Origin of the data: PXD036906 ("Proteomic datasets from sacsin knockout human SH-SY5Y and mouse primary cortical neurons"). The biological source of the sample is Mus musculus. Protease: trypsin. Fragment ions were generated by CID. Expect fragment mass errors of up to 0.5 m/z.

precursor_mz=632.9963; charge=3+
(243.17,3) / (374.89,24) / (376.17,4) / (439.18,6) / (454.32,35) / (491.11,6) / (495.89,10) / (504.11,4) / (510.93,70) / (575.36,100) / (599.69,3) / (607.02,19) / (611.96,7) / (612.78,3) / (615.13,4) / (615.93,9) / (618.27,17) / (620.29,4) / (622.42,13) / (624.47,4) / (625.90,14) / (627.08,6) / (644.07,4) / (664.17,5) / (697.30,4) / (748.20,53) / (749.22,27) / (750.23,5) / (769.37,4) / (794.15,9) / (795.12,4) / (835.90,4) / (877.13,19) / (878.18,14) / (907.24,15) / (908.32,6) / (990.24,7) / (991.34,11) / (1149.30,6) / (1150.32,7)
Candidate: (tmt)-SSSTSDILEPFTVER, fairly confident, 90%
Modifications: a TMT 6/10/11-plex tag on the N-terminus | Error: -0.5 ppm | Explained intensity: 72% | Cleavages seen: 6 of 14 | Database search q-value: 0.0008 | From protein: Ral GTPase-activating protein subunit alpha-1 (Ralgapa1, Q6GYP7)
Explained peaks:
374.89  y6++
376.17  a2
439.18  y7++
454.32  b7++
491.11  b3
495.89  y8++
504.11  y4
510.93  b8++
575.36  b9++
697.30  b11++
748.20  y6
749.22  y6 iso1
794.15  b6
795.12  b6 iso1
877.13  y7
907.24  b7
908.32  b7 iso1
990.24  y8
1149.30  b9